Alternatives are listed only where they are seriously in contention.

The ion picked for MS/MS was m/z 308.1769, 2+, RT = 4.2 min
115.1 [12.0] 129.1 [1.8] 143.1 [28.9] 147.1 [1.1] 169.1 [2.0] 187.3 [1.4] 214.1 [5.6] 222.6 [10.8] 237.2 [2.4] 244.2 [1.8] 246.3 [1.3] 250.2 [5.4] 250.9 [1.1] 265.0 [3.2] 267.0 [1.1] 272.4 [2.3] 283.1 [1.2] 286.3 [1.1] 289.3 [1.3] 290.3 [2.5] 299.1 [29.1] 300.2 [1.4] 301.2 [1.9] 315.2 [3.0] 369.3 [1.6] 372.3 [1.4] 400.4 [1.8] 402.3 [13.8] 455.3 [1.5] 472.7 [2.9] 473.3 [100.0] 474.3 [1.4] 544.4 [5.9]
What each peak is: y3+ = 315.2, y4+ = 402.3, y5+ = 473.3, y5++ = 237.2, y6+ = 544.4, b2+ = 143.1, b3+ = 214.1, a2+ = 115.1, precursor-H2O++ = 299.1, y5+ iso1 = 474.3
Assignment: AAASAPK
Match confidence: firm
Also possible: none
Modifications: none
Chemical formula: C26H46N8O9
Calculated mass: 614.3388 Da
Cleavages seen: 4 of 6
Residues the ladder does not order: A5-K7

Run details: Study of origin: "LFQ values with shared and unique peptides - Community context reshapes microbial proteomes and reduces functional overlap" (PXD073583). The sample: medium: YCFA medium. Protease used: trypsin. Fragmentation was carried out by CID. The fragment scans are low resolution (about ±0.5 m/z).